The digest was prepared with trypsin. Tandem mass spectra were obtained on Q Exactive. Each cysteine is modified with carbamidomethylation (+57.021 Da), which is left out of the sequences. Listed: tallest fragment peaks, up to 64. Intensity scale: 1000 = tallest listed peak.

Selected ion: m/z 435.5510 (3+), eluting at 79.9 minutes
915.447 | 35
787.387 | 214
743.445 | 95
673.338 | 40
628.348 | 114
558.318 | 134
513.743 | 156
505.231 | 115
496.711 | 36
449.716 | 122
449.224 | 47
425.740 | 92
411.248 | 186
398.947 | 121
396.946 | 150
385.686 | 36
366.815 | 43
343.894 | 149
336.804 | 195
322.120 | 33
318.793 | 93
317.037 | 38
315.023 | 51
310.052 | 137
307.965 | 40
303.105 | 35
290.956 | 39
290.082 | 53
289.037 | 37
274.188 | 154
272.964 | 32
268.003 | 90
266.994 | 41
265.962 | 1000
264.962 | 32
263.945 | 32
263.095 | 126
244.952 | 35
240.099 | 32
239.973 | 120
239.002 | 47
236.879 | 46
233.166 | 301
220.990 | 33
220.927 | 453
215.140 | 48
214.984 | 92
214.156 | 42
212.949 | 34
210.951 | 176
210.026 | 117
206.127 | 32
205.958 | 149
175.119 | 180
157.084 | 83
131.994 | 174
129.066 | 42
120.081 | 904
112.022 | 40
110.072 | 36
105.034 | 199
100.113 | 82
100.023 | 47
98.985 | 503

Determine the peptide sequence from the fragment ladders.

With m/z 435.5510 and charge 3+, the precursor has a neutral mass of 1303.631 Da.

Stepping through the y ions from the C-terminus, beginning from water plus a proton (19.018):
y1 175.119: +156.101 = R
y2 274.188: +99.069 = V
y3 411.248: +137.060 = H
y4 558.318: +147.070 = F
y5 673.338: +115.020 = D
y6 787.387: +114.049 = N
y7 915.447: +128.060 = Q
MH+ minus the last y ion: 389.19 = a stretch of undetermined residues

That gives [389.19 Da]QNDFHVR; these steps do not settle the rest.

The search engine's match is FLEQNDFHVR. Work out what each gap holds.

389.19 Da is FLE, whose residues add up to 389.195.
The whole peptide comes to 1303.631 Da, against 1303.631 measured.

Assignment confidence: confident, 99%
Fragment matches:
175.119: y1 +R
274.188: y2 +V
411.248: y3 +H
206.127: y3²⁺
558.318: y4 +F
673.338: y5 +D
787.387: y6 +N
915.447: y7 +Q
385.686: y6-NH3²⁺
449.224: y7-H2O²⁺
449.716: y7-NH3²⁺
513.743: y8-H2O²⁺
233.166: a2
110.072: imm H
120.081: imm F